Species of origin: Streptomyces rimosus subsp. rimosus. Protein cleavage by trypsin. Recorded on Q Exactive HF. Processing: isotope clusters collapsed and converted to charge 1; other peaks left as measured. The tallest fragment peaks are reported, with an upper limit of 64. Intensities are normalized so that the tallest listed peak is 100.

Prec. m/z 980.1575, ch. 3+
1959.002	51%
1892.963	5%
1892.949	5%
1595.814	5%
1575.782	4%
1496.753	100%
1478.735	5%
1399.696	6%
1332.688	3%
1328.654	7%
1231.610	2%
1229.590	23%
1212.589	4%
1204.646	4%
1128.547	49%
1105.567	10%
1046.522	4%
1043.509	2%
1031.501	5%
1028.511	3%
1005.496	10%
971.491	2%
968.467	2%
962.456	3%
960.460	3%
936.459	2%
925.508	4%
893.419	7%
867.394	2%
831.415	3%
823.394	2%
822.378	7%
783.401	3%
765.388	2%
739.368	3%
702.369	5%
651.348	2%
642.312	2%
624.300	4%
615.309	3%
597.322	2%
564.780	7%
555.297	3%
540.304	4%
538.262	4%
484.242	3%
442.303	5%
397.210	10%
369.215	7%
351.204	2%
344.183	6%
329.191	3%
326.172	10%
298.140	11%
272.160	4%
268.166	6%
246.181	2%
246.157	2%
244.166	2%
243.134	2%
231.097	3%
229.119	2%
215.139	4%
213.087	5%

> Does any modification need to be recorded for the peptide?
No.

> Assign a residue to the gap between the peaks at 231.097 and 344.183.
That is a gap of 113.086, so it matches leucine or isoleucine (L/I) (residue mass 113.084).

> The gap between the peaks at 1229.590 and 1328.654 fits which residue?
Difference 99.064, in line with valine (V) (residue mass 99.068).

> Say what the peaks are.
213.087 (b2-H2O); 215.139 (TL internal); 229.119 (EV internal); 231.097 (b2); 246.157 (y2); 268.166 (VPA internal); 272.160 (LTG internal); 298.140 (PAE internal); 326.172 (b3-H2O); 344.183 (b3); 369.215 (PAVT internal); 397.210 (PAEV internal); 540.304 (b5-H2O); 555.297 (y5); 564.780 (y10 2+); 597.322 (b6-H2O); 615.309 (y11 2+); 702.369 (y6); 783.401 (b7-H2O); 831.415 (y7); 960.460 (y8); 1028.511 (b10-H2O); 1031.501 (y9); 1046.522 (b10); 1128.547 (y10); 1229.590 (y11); 1328.654 (y12); 1399.696 (y13); 1478.735 (y14-H2O); 1496.753 (y14); 1595.814 (y15); 1892.949 (y18)

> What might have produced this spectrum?
ETLLTGWSGTPAEVPAVTPAEEFTAHAR, 0.99

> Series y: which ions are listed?
y2, y5, y6, y7, y8, y9, y10, y11, y12, y13, y14, y15 and y18.

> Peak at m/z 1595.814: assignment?
At m/z 1595.814 the ion is y15, which denotes the last 15 residues (VPAVTPAEEFTAHAR), charge 1+.